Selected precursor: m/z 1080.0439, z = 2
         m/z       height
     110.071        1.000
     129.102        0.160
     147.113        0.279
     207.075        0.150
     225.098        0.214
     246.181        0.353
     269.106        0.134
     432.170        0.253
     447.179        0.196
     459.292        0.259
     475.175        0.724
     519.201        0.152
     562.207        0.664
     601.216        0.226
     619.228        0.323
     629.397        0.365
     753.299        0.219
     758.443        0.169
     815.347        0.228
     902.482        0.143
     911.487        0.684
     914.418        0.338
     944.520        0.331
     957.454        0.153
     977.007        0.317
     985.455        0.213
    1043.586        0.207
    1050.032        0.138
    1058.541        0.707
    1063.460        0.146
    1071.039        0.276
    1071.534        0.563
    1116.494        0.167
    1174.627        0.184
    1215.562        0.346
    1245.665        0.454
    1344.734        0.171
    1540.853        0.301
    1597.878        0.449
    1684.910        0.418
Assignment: [+43.0058]-YMHSGPVVAMVWEGLNVVK (firm)
PTMs: carbamylation on the N-terminus; Molecular formula: C98H151N25O26S2; Calculated mass: 2158.0704 Da; Error: +1.3 ppm; Backbone bonds with an ion: 15 of 18; Protein match: Nucleoside diphosphate kinase A (NME1, P15531); Residues: 67-85
Ion assignments: 110.07 is imm(H), 129.10 is y1-H2O, 147.11 is y1, 207.08 is b1, 225.10 is HS internal, 246.18 is y2, 269.11 is MH internal, 447.18 is a3, 459.29 is y4, 475.18 is b3, 562.21 is b4, 601.22 is b5-H2O, 619.23 is b5, 629.40 is y6, 758.44 is y7, 815.35 is b7, 902.48 is y17-H2O++, 911.49 is y17++, 914.42 is b8, 944.52 is y8, 957.45 is b17++, 977.01 is y18++, 985.46 is b9, 1043.59 is y9, 1071.04 is prec-H2O++, 1071.53 is prec-NH3++, 1116.49 is b10, 1174.63 is y10, 1215.56 is b11, 1245.67 is y11, 1344.73 is y12, 1540.85 is y14, 1597.88 is y15, 1684.91 is y16

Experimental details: Species sampled: Homo sapiens. Sample details: material: cell line; strain: 59M. The digesting enzyme was trypsin. Fragmentation | HCD.